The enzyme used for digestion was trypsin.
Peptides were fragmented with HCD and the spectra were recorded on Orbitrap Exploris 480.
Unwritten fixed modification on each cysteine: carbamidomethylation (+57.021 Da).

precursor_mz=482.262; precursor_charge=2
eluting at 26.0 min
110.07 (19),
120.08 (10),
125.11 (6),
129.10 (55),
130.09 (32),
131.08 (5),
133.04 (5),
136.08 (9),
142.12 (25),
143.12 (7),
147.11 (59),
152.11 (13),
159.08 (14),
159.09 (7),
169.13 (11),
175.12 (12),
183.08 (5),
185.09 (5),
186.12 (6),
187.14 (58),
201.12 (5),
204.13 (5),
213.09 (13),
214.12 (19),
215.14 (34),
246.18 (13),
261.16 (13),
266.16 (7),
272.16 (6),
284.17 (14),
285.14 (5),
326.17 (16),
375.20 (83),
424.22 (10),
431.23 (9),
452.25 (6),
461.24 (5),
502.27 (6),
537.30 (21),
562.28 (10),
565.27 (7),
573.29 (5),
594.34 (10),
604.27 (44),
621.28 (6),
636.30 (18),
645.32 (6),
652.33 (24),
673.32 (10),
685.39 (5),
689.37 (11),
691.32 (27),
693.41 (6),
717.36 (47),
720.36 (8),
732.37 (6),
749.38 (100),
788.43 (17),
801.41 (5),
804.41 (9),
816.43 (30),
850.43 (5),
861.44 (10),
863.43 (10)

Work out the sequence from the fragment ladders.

The neutral mass of the precursor (m/z 482.262, 2+) is 962.509 Da.

y ladder, read from the C-terminal end, beginning with water plus a proton (19.018):
y1 147.11: +128.09 = K
y2 261.16: +114.05 = N
y3 424.22: +163.06 = Y
y4 537.30: +113.08 = L/I
y5 652.33: +115.03 = D
y6 749.38: +97.05 = P
y7 850.43: +101.05 = T
Gap from the last y ion to MH+: 113.09 = L/I

The matched peptide is LTPDLYNK, calculated mass 962.507 Da. The masses do not tell L from I, so that choice is not read from the ladders.

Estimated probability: 99%
Peaks accounted for: y1-H2O 129.10; y1-NH3 130.09; imm. Y 136.08; y1 147.11; internal-PD-CO 185.09; a2 187.14; internal-PD 213.09; b2 215.14; y2 261.16; internal-PDL 326.17; y6++ 375.20; y3 424.22; y4 537.30; y5 652.33; y6 749.38; y7 850.43